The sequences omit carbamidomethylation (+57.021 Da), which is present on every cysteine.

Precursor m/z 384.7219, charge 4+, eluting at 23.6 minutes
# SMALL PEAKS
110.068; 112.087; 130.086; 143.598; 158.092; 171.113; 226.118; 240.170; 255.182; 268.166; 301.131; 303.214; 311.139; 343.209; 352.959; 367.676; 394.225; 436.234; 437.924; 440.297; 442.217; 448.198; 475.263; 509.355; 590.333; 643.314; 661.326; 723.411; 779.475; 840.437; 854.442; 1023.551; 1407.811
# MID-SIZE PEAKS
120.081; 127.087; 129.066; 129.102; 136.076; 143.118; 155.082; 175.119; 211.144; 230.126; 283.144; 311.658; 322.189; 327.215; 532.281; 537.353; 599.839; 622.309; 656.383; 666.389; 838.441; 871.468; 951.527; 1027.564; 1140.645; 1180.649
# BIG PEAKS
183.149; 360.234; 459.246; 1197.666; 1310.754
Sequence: AGPIGIRPLEGDGKR
Chance of being right: 99%
PTMs: none
Chemical formula: C66H114N22O20
Mass error: +0.3 ppm
Cleavages seen: 12 of 14
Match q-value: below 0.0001
Source protein: Diaminopimelate epimerase-like protein (SMACR_02057, A0A8S8ZXI9)
Position in protein: 116-130
Residues the ladder does not order: A1-G2, P8-L9
Peak assignments: 112.087 [imm R-NH3] | 127.087 [int(GP-CO)] | 129.066 [b2+] | 143.118 [int(IG-CO)] | 143.598 [y2-NH3++] | 155.082 [int(GP)] | 158.092 [y1-NH3+] | 171.113 [int(IG)] | 175.119 [y1+] | 183.149 [int(PI-CO)] | 211.144 [int(PI)] | 226.118 [b3+] | 268.166 [int(GPI)] | 303.214 [y2+] | 327.215 [int(GIR)] | 343.209 [y3-NH3+] | 360.234 [y3+] | 436.234 [y8++] | 440.297 [int(IGIR)] | 475.263 [y4+] | 532.281 [y5+] | 537.353 [int(PIGIR)] | 590.333 [y11-H2O++] | 643.314 [y6-H2O+] | 661.326 [y6+] | 854.442 [y8-NH3+] | 871.468 [y8+] | 1027.564 [y9+] | 1140.645 [y10+] | 1180.649 [y11-NH3+] | 1197.666 [y11+] | 1310.754 [y12+] | 1407.811 [y13+]

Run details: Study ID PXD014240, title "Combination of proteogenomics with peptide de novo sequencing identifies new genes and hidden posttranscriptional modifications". Material from Sordaria macrospora was analysed. Experimental condition: strain: R19027 (wild type); genotype: wild type; genome: PRJNA391581; material: mycelium; time: 7 days; medium: BMM liquid medium; method: trypsin digestion, pH 8. The proteins underwent trypsin digestion.